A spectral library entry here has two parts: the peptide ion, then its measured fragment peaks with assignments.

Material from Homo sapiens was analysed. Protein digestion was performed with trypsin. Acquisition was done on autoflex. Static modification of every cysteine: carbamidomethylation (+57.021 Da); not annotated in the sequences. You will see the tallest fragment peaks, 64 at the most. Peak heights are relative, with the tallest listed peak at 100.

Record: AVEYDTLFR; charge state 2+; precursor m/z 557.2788
<943.450, 100> <y7>;<814.405, 70> <y6>;<651.342, 59> <y5>;<536.318, 42> <y4>;<903.516, 20>
<925.432, 15> <y7-H2O>;<653.349, 10>;<777.420, 10>;<435.269, 10> <y3>;<659.340, 10>
<300.153, 9> <b3>;<886.470, 8>;<629.295, 8>;<502.262, 7>;<925.452, 7>
<836.444, 6>;<885.459, 6>;<247.108, 6>;<855.385, 6>;<602.404, 6>
<927.430, 6>;<618.352, 5>;<946.473, 5>;<814.444, 5>;<835.440, 5>
<813.460, 5>;<520.274, 5>;<500.752, 5>;<353.211, 5>;<744.407, 4>
<507.269, 4>;<652.354, 4>;<701.370, 4>;<463.170, 4>;<846.470, 4>
<722.900, 4>;<272.150, 4>;<745.450, 4>;<754.449, 4>;<872.462, 4>
<467.697, 4>;<700.372, 4>;<631.316, 4>;<632.398, 4>;<662.320, 4>
<815.467, 4>;<392.197, 4>;<454.216, 3>;<459.206, 3>;<442.259, 3>
<601.374, 3>;<929.491, 3>;<359.156, 3>;<538.796, 3>;<999.530, 3>
<456.320, 3>;<517.310, 3>;<846.484, 3>;<884.450, 3>;<490.207, 3>
<969.457, 3>;<288.197, 3>;<832.505, 3>;<998.500, 3>
ID confidence: 99%

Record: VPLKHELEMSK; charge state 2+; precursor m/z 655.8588
<606.326, 100> <y10^2>;<873.400, 30>;<603.795, 27>;<873.424, 23> <y7>;<946.532, 19> <b8>
<1001.494, 19> <y8>;<448.227, 17>;<646.785, 16>;<365.178, 16> <y3>;<616.804, 15>
<437.210, 15> <y7^2>;<604.822, 15>;<607.313, 14> <y5>;<736.387, 14>;<535.265, 14>
<570.788, 14>;<587.760, 14>;<591.315, 14>;<621.822, 14>;<450.719, 13>
<617.266, 13>;<411.161, 12>;<539.232, 11>;<640.337, 11>;<564.795, 11>
<558.298, 10>;<838.452, 10>;<1035.503, 10>;<730.359, 10>;<385.186, 10>
<559.801, 10>;<597.323, 10> <y10-H2O^2>;<579.239, 10>;<737.351, 9>;<261.087, 9>
<593.780, 9>;<767.329, 8>;<817.398, 8>;<1076.484, 8>;<619.310, 8>
<906.488, 8>;<904.338, 8>;<404.137, 8>;<528.272, 8>;<711.353, 8>
<1029.531, 8>;<1038.557, 8>;<933.495, 8>;<370.179, 7>;<536.283, 7>
<746.426, 7>;<648.278, 7>;<771.429, 7>;<804.415, 7>;<974.493, 7>
<647.857, 7>;<303.162, 7>;<372.170, 7>;<637.100, 7>;<902.522, 7>
<922.447, 7>;<975.404, 7>;<440.217, 7>;<848.468, 7>
ID confidence: 99%

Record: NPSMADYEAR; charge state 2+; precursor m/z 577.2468
<560.224, 100>;<724.321, 73> <y6>;<855.363, 47> <y7>;<942.404, 41> <y8>;<520.225, 41> <y9^2>
<653.281, 33> <y5>;<281.119, 26> <b3-H2O>;<560.716, 24>;<396.126, 23>;<725.342, 23>
<611.596, 23>;<943.387, 22>;<428.228, 20>;<725.315, 20>;<731.690, 20>
<538.258, 20> <y4>;<264.096, 19>;<889.495, 19>;<497.724, 19>;<707.353, 19>
<404.248, 18>;<446.689, 18>;<186.098, 18>;<701.679, 17>;<708.008, 17>
<707.685, 16>;<569.740, 15>;<888.498, 15>;<568.743, 15> <precursor-NH3^2>;<484.175, 15> <b5-NH3>
<560.208, 15>;<496.282, 14>;<230.108, 13>;<471.228, 13>;<540.255, 13>
<630.297, 13>;<952.389, 13>;<775.356, 13>;<944.416, 13>;<865.347, 12>
<565.294, 12>;<432.237, 12>;<814.428, 12>;<283.170, 12>;<660.328, 12>
<852.387, 12>;<479.151, 12>;<539.273, 12>;<683.309, 12>;<355.116, 12>
<385.211, 12>;<892.342, 11>;<1039.457, 11> <y9>;<616.307, 11>;<695.345, 11>
<787.368, 11>;<653.297, 11>;<664.267, 11>;<380.199, 11>;<731.024, 11>
<950.520, 11>;<1032.520, 11>;<763.366, 11>;<923.434, 11>
ID confidence: 99%